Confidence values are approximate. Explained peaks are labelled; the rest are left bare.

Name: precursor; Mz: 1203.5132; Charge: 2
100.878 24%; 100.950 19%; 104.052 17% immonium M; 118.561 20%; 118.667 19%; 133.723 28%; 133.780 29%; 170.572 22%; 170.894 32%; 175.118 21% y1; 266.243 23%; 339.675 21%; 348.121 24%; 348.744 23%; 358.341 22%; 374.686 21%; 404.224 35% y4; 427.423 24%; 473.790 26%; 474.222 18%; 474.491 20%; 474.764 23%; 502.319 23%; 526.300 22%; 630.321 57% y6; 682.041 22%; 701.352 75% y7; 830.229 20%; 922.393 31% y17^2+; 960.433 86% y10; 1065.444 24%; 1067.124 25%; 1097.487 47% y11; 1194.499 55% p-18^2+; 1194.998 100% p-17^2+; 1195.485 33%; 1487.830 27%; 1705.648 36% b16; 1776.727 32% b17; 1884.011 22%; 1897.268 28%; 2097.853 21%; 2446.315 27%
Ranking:
#1 AAFGTDNQMNC[Carbamidomethyl]VHGSDAPESAAR, high
Modified residues: carbamidomethylation on C11; Error: -0.3 ppm; Bonds covered: 7 of 22; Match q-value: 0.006

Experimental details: The sample analysed here came from Marchantia polymorpha. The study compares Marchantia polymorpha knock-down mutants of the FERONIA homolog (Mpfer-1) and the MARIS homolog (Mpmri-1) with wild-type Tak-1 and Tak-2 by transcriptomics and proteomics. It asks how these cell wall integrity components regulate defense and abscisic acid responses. Recorded for this sample: run type: fraction series; material: thallus with rhizoids; pooled conditions: Tak-1, Tak-2, Mpfer-1, Mpmri-1; extract: strong cation exchange fractionation; fraction: SCX fraction 7. The enzyme used for digestion was trypsin. Setup: Q Exactive Plus, HCD.